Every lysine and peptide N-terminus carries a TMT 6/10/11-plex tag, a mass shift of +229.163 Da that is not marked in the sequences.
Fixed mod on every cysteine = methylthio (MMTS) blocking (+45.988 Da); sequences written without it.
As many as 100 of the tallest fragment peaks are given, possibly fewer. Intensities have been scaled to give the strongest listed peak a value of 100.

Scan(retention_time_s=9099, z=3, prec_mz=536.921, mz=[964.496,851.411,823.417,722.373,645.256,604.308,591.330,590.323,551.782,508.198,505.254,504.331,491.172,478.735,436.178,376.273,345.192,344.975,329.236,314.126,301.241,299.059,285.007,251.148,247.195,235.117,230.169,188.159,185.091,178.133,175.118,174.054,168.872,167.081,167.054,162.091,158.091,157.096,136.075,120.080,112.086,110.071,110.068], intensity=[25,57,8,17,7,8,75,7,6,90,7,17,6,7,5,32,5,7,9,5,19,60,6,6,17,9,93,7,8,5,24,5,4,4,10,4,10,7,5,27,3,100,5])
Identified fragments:
immonium H: 110.071
intact tag: 230.169
y4: 508.198
b3: 591.330
b5: 851.411
immonium F: 120.080
b6: 964.496
y1: 175.118
a1: 301.241
b4: 722.373
y1-17: 158.091
int HP: 235.117
b1: 329.236
int PS: 185.091
a5: 823.417
y5: 645.256
int PS-28: 157.096
y4-17: 491.172
int LH: 251.148
y5-18(2+): 314.126
int PS-18: 167.081
immonium R-17: 112.086
Top hit: VFDMELHPSCR
Confidence: 99%
Elemental formula: C66[13C]4H110N17[15N]O19S3
Monoisotopic mass: 1607.7461 Da
Bond coverage: 7 of 10

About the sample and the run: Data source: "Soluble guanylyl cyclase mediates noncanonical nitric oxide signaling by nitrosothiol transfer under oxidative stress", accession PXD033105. Organisms in this study: Mus musculus and Rattus norvegicus. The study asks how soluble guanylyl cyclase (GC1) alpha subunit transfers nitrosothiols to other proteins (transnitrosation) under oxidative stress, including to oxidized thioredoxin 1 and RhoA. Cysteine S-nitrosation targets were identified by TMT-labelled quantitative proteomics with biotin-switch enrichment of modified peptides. The digestion used trypsin. Note that the instrument was Q Exactive HF.